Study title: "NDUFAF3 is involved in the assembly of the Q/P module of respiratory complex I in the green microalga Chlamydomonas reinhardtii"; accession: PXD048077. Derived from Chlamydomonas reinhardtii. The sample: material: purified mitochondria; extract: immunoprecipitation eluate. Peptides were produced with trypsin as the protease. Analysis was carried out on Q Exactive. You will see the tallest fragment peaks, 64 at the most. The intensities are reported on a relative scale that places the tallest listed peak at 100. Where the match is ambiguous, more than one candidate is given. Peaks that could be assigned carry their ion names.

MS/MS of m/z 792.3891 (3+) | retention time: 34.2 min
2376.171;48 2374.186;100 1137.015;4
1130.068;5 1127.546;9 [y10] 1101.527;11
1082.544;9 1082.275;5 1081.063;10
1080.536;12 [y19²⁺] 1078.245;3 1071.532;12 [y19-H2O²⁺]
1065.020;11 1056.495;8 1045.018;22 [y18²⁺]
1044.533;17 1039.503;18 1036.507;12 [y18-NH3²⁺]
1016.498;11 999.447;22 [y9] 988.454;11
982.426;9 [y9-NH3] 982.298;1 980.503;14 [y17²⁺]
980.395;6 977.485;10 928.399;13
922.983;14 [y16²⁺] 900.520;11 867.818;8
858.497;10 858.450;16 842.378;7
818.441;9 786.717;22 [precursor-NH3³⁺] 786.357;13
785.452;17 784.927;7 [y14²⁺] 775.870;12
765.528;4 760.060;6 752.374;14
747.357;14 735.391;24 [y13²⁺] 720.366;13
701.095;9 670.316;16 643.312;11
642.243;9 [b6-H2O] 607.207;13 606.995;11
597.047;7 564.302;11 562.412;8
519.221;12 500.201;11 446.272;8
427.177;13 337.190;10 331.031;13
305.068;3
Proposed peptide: TNAEN[Deamidated]EFVTIKKDVDGAYMTK (95%)
Calculated monoisotopic mass: 2374.1362 Da; Precursor mass error: +3.9 ppm; Cleavages seen: 8 of 20; Protein: Keratin, type II cytoskeletal 1 (KRT1, P04264); Neutral mass: 2374.145 Da; Residues whose order the peaks leave open: T1-N2, E6-F7, T9-K11, D13-K21